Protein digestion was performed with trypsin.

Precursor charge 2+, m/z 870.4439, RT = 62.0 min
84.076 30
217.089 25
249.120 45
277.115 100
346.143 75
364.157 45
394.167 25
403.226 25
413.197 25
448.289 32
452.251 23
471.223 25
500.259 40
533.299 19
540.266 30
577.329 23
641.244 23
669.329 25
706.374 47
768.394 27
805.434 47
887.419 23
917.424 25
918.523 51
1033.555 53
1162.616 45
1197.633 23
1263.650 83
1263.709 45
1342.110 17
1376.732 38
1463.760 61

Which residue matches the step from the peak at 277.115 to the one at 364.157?
The step is 87.042; serine (S) has residue mass 87.032 and matches it.

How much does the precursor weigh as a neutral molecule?
From (m/z − 1.00728) × 2 we get 1738.873 Da.

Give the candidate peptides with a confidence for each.
FESLTEDLVEETISK 99%

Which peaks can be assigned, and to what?
448.29 y(4), 577.33 y(5), 706.37 y(6), 805.43 y(7), 403.23 y(7)²⁺, 918.52 y(8), 1033.56 y(9), 1162.62 y(10), 1263.65 y(11), 1376.73 y(12), 1463.76 y(13), 277.12 b(2), 364.16 b(3), 346.14 b(3)-H2O, 917.42 b(8)-H2O, 249.12 a(2)

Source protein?
Chaperone protein DnaK (dnaK, Q9ZMW4, Helicobacter pylori), residues 299 to 313.